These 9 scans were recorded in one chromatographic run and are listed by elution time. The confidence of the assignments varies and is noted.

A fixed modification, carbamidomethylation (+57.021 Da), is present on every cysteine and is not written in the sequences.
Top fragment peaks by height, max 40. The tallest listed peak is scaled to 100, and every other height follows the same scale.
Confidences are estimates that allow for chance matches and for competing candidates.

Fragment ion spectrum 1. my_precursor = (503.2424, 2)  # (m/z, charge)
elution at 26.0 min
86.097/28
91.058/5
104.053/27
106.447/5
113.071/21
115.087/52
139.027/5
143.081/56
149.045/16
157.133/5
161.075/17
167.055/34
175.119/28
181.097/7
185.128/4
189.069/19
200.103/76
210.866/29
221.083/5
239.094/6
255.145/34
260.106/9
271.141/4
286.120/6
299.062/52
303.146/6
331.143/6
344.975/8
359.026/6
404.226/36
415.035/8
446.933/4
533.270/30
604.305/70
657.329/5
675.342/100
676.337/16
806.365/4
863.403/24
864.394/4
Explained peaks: 175.119 [y1] | 404.226 [y4] | 533.270 [y5] | 604.305 [y6] | 675.342 [y7] | 863.403 [y9] | 143.081 [b2] | 200.103 [b3] | 331.143 [b4] | 657.329 [y7-H2O] | 115.087 [a2] | 303.146 [a4] | 161.075 [int GM-CO] | 189.069 [int GM] | 260.106 [int AGM] | 104.053 [Imm-M]
Interpretation: AAGMAAESAAR
Confidence: 99%
Cleavage: one end was not made by the enzyme | Stretches of unproven order: S8-A10

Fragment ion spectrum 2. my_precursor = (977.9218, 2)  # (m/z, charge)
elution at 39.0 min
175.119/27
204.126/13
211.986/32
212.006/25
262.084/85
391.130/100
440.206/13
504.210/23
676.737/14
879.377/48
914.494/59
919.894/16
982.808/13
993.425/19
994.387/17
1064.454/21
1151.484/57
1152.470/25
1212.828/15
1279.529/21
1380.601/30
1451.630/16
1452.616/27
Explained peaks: 175.119 [y1] | 879.377 [y8] | 993.425 [y9] | 1151.484 [y11] | 1279.529 [y12] | 1380.601 [y13] | 1451.630 [y14] | 262.084 [b2] | 391.130 [b3] | 504.210 [b4]
Interpretation: M(ox)NELATQASNGTNSESD(me)R
Confidence: 50%
Close rivals: M(ox)NELATQASNGTNSE(me)SDR 35%
The peaks do not settle the modification site.

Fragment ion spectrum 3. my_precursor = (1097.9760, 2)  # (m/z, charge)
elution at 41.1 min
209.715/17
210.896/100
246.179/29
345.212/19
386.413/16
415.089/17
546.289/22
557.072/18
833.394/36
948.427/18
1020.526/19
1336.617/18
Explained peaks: 246.179 [y2] | 546.289 [y5] | 833.394 [y8] | 948.427 [y9]
Interpretation: AENTQENADTATDASENADVK as its M+1 isotope
Confidence: 60%

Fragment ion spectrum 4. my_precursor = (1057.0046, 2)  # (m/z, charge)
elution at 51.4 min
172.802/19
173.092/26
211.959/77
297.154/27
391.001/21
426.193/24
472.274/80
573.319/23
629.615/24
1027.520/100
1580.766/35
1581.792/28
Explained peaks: 472.274 [y4] | 573.319 [y5] | 1027.520 [y9] | 1580.766 [y14] | 173.092 [b2] | 297.154 [int PAQ] | 426.193 [int EPAQ]
Interpretation: TAETEPAQEQPVEETPVEK as its M+1 isotope
Confidence: 90%
Stretches of unproven order: T1-A2, E3-E5, P6-Q10, P11-E14, P16-K19

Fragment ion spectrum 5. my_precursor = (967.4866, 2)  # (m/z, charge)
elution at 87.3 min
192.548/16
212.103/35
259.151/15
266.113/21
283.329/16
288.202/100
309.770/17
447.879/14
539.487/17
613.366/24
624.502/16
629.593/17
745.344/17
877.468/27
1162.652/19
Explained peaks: 288.202 [y2] | 613.366 [y5] | 877.468 [y7] | 1162.652 [y10] | 212.103 [b2] | 266.113 [b3-NH3]
Interpretation: NPASESGQSVVYTPIDIR as its M+1 isotope
Confidence: 90%
Stretches of unproven order: N1-P2, A3-Q8, S9-V11, Y12-T13, P14-D16, I17-R18

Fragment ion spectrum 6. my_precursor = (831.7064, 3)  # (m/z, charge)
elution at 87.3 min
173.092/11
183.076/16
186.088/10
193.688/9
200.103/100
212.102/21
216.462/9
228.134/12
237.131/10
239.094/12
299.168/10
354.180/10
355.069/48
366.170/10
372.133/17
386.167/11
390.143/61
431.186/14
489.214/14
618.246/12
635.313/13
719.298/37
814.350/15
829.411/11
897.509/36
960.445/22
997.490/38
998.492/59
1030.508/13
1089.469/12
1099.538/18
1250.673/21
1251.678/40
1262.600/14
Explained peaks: 390.143 [y3] | 489.214 [y4] | 618.246 [y5] | 719.298 [y6] | 960.445 [y9] | 1089.469 [y10] | 431.186 [b5] | 372.133 [y3-H2O]
Interpretation: ASSNAEDGVSSVQTAEGALTEVHSM(ox)
Confidence: 90%
Cleavage: one end was not made by the enzyme | Stretches of unproven order: A1-A5, E6-A15, G17-L19, H23-M25

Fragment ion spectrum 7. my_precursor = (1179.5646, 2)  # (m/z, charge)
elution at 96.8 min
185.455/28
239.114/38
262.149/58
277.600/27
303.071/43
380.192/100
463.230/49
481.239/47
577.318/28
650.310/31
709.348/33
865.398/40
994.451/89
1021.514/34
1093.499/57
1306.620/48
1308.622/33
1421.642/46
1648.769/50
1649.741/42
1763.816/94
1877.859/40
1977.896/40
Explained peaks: 262.149 [y2] | 650.310 [y6] | 865.398 [y8] | 994.451 [y9] | 1093.499 [y10] | 1306.620 [y12] | 1421.642 [y13] | 1648.769 [y15] | 1763.816 [y16] | 380.192 [b3] | 481.239 [b4] | 709.348 [b6] | 463.230 [b4-H2O] | 1877.859 [b17-H2O] | 239.114 [int HT]
Interpretation: LEHTIDNLDNVVENTTSAESR as its M+1 isotope
Confidence: 99%
Stretches of unproven order: L1-H3, N7-L8, N10-V11, N14-T15, T16-E19, S20-R21

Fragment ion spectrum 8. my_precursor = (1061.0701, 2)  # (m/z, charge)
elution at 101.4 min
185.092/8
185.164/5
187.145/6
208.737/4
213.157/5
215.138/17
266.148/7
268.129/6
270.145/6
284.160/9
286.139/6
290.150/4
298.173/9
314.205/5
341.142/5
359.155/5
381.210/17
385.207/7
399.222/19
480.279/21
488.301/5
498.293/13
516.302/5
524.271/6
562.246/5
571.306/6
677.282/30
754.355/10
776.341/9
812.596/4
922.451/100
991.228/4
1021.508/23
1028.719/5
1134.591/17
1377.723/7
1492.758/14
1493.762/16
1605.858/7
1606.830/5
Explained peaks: 524.271 [y4] | 754.355 [y6] | 922.451 [y8] | 1021.508 [y9] | 1134.591 [y10] | 1377.723 [y13] | 1492.758 [y14] | 1605.858 [y15] | 215.138 [b2] | 516.302 [b5] | 298.173 [b3-H2O] | 399.222 [b4-H2O] | 498.293 [b5-H2O] | 187.145 [a2] | 270.145 [int PAT] | 286.139 [int LN(deam)G] | 314.205 [int TVL] | 359.155 [int N(deam)GSV] | 385.207 [int VLN(deam)G] | 562.246 [int PATEY] | 1493.762 [y14 13C]
Interpretation: LTTTVLN(deam)GSVIVPATEYDVK
Confidence: 90%
Stretches of unproven order: L1-T2, T3-V5, G8-V10, P13-A14, T15-E16, Y17-K20

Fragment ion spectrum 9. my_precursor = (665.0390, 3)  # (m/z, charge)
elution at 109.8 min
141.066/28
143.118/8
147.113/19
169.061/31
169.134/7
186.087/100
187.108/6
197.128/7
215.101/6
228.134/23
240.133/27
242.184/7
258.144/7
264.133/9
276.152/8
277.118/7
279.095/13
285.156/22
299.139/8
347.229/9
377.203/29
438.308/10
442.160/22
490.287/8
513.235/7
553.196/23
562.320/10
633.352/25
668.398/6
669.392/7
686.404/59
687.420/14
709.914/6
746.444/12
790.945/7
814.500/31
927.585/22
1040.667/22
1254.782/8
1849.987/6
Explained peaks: none
Interpretation: none found

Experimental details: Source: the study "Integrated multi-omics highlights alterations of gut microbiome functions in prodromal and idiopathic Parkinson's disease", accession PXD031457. Sample conditions: organism: human gut metagenome; material: feces; clinical group: idiopathic REM sleep behaviour disorder. Digestion of the proteins employed trypsin. The mass spectrometer was Q Exactive HF.